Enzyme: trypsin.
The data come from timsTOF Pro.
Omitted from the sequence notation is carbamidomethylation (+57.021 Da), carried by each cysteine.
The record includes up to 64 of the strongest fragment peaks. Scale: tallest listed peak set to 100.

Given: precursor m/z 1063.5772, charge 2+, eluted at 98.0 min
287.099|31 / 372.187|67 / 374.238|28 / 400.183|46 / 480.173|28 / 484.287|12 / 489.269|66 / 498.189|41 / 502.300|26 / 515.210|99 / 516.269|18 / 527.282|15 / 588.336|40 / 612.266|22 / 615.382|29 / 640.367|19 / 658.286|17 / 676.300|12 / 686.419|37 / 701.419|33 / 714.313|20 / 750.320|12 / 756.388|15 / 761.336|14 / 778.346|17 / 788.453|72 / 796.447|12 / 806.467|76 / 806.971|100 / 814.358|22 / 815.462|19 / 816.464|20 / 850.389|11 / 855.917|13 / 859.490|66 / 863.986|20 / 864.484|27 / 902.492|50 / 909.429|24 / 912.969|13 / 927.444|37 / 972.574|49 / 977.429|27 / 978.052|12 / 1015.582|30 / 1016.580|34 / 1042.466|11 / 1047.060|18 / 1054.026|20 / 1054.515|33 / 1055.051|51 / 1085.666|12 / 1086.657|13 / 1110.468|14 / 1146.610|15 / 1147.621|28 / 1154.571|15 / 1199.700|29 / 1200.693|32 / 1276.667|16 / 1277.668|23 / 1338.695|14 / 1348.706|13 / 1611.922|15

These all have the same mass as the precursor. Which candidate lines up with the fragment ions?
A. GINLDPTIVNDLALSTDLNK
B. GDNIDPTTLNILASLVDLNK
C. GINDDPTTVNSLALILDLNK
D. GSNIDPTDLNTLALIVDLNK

Choice B, GDNIDPTTLNILASLVDLNK. Matched b and y ions: 2 for A, 20 for B, 9 for C and 5 for D.

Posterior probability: 99%
Peak annotations: 806.971 -> y15++ iso1 | 515.210 -> b5+ | 806.467 -> y15++ | 788.453 -> y7+ | 372.187 -> a4+ | 489.269 -> y4+ | 859.490 -> y8+ | 1055.051 -> p-NH3++ | 972.574 -> y9+ | 400.183 -> b4+ | 498.189 -> b5-NH3+ | 588.336 -> y5+ | 927.444 -> b9+ | 701.419 -> y6+ | 1200.693 -> y11+ iso1 | 287.099 -> b3+ | 1199.700 -> y11+ | 374.238 -> y3+ | 864.484 -> y16++ iso1 | 909.429 -> b9-H2O+ | 612.266 -> b6+ | 814.358 -> b8+ | 863.986 -> y16++ | 640.367 -> internal PTTLNI | 1611.922 -> y15+ | 1154.571 -> b11+ | 527.282 -> internal PTTLN | 1338.695 -> b13+ | 1085.666 -> y10+